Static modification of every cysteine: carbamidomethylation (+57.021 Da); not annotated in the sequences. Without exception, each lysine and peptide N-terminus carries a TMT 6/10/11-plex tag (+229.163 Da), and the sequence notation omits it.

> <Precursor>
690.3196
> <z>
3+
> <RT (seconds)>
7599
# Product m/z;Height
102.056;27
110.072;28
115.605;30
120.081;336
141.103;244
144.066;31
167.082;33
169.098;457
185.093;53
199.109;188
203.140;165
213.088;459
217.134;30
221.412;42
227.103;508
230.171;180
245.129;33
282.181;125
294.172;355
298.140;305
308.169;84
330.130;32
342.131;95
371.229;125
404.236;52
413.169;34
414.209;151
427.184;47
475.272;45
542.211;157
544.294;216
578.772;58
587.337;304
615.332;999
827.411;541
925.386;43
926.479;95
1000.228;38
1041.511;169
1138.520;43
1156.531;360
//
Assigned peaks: 203.140 y2 +LA; 371.229 y4 +PA; 404.236 b2 +SS; 475.272 b3 +A; 925.386 b7; 544.294 b4-H3PO4; 615.332 b5-H3PO4; 827.411 b7-H3PO4; 926.479 b8-H3PO4; 1041.511 b9-H3PO4; 1156.531 b10-H3PO4; 141.103 internal AP-CO; 169.098 internal AP; 185.093 internal PD-CO; 199.109 internal PE-CO; 213.088 internal PD; 217.134 internal FP-CO; 227.103 internal PE; 245.129 internal FP; 282.181 internal PAL; 298.140 internal PEA; 330.130 internal DVD; 342.131 internal DPE; 413.169 internal DPEA; 427.184 internal PDVD; 542.211 internal PDVDD; 102.056 imm E; 120.081 imm F; 230.171 cleaved tag
Peptide call: SSAS(+79.97)APDVDDPEAFPALA
Conf.: near certain
Modifications: phosphorylation on S4
Molecular formula: C84[13C]4H135N19[15N]O35P
Precursor mass error: +6.2 ppm
Explained intensity: 84%
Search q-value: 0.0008
From protein: SERPINE1 mRNA-binding protein 1 (Serbp1, Q9CY58)
Residues: 390-407
Protein's organism: Mus musculus
Measured neutral mass: 2067.937 Da
Order taken from the database: S1-S2, S4-D7, V8-F14, P15-A16, L17-A18

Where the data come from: The sample was sourced from Mus musculus. The sample: method: TMT labelled, phosphopeptide enrichment, LC-MS/MS. Proteins were subjected to digestion with trypsin. These are HCD spectra.